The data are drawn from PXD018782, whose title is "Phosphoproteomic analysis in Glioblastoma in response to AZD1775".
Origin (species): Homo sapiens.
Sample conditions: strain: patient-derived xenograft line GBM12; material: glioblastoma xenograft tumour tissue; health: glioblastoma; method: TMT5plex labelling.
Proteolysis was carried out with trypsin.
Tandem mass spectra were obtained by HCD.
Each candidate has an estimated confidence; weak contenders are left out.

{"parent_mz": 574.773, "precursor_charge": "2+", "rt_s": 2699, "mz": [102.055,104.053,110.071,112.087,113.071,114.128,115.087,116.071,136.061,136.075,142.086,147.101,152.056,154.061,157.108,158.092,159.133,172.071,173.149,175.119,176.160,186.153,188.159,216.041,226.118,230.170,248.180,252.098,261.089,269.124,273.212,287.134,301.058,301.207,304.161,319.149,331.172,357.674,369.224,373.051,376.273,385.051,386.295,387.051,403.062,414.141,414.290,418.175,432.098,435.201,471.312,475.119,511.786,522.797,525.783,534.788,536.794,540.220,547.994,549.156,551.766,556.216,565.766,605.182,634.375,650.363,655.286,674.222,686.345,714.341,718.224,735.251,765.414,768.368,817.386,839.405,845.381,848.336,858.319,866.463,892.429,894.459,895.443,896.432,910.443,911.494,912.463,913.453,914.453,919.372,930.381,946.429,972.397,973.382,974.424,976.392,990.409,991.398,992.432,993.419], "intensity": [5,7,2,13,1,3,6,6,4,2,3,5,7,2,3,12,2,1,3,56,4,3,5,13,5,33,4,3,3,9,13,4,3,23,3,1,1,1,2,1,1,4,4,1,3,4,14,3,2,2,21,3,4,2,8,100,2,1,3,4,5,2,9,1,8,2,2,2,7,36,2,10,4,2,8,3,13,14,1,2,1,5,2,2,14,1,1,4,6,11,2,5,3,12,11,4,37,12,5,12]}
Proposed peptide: [+229.1629]-ALGY[+79.9663]MER
Posterior probability: 0.99
Molecular formula: C44[13C]4H79N11[15N]O16PS
Matched intensity: 48%
Protein match: General transcription factor 3C polypeptide 3 (GTF3C3, Q9Y5Q9)
Location: 468-474
Protein's organism: Homo sapiens
Measured neutral mass: 1147.531 Da
Annotated peaks: 175.12 (y1), 714.34 (b4), 230.17 (tag ion), 301.21 (b1), 471.31 (b3), 848.34 (y6), 414.29 (b2), 216.04 (imm Y(ph)), 273.21 (a1), 112.09 (imm R-NH3), 845.38 (b5), 158.09 (y1-NH3), 974.42 (b6), 735.25 (y5), 565.77 (precursor-H2O++), 817.39 (a5), 525.78 (precursor-H3PO4++), 104.05 (imm M), 686.35 (a4), 102.06 (imm E), 946.43 (a6), 287.13 (y2-NH3), 386.30 (a2), 414.14 (int(LGY[+79.9663])), 157.11 (y1-H2O), 304.16 (y2), 418.18 (y3-NH3), 136.08 (imm Y), 718.22 (y5-NH3), 432.10 (int(GY[+79.9663]M)), 435.20 (y3)